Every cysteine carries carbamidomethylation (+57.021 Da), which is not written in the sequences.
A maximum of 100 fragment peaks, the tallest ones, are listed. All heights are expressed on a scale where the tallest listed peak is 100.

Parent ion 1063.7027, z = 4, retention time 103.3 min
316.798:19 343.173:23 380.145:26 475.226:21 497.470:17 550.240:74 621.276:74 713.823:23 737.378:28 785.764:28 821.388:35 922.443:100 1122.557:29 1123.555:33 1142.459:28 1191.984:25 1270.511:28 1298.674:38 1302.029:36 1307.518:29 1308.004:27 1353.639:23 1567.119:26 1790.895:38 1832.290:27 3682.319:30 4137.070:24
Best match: RADFCPMECPANSHYTLCATSCPATCASLTSLATCNR
P(correct): 60%
Observed mass: 4250.782 Da
Annotation:
343.17 → b3+
550.24 → y4+
621.28 → y5+
821.39 → y7+
922.44 → y8+
1122.56 → y10+
1123.56 → y10+ iso1
1191.98 → b20++
1353.64 → y12+

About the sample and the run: Derived from Sparus aurata. The proteins had been digested by trypsin. The instrument was Q Exactive.